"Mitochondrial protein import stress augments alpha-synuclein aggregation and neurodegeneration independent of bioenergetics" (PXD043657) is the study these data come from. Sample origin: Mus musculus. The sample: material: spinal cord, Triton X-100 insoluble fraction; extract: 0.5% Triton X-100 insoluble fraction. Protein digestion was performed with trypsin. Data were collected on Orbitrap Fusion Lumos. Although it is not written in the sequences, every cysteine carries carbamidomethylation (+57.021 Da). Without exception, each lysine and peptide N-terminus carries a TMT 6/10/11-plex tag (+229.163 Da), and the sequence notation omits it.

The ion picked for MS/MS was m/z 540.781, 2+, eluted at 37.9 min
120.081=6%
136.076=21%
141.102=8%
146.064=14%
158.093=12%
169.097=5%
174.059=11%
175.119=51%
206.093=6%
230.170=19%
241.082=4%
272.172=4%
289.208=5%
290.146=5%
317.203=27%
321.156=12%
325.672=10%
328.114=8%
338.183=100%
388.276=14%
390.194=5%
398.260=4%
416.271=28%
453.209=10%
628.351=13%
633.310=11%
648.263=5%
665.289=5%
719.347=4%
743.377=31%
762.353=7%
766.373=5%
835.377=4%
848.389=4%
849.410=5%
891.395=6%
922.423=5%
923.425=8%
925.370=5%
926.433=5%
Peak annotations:
y1	175.119
y2	338.183
y3	453.209
y5	665.289
b1	317.203
b2	416.271
b4	628.351
b5	743.377
y1-NH3	158.093
y2-NH3	321.156
y5-NH3	648.263
b2-H2O	398.260
a1	289.208
a2	388.276
int PDD	328.114
immonium Y	136.076
cleaved tag	230.170
Rank 1: SVPDDYR [confident, 99%]
Modified residues: only the fixed ones
Formula: C44[13C]4H74N11[15N]O16
Share of listed intensity explained: 71%
Protein: Lethal(2) giant larvae protein homolog 1 (Llgl1, Q80Y17)
Position in protein: 183-189
Taxon: Mus musculus
Measured neutral mass: 1079.547 Da